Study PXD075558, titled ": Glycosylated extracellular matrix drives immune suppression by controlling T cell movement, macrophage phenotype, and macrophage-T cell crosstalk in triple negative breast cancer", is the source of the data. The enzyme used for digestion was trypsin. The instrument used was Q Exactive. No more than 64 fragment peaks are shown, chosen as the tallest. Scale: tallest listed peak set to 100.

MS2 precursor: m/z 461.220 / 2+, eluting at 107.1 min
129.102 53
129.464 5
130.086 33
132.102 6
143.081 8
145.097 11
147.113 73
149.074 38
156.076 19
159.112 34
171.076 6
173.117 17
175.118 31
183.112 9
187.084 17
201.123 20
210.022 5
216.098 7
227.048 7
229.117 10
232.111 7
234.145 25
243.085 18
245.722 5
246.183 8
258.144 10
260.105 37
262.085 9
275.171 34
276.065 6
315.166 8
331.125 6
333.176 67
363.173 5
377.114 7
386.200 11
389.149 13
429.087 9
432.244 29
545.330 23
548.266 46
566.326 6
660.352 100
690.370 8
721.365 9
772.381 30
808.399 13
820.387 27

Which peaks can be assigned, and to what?
147.113 y1
333.176 y3
432.244 y4
545.330 y5
660.352 y6
820.387 y7
262.085 b2
377.114 b3
129.102 y1-18
130.086 y1-17
258.144 y2-18
315.166 y3-18
389.149 C[Carbamidomethyl]DL internal

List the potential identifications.
TC[Carbamidomethyl]DLVGEK
Estimated confidence: near certain
Competing matches: none found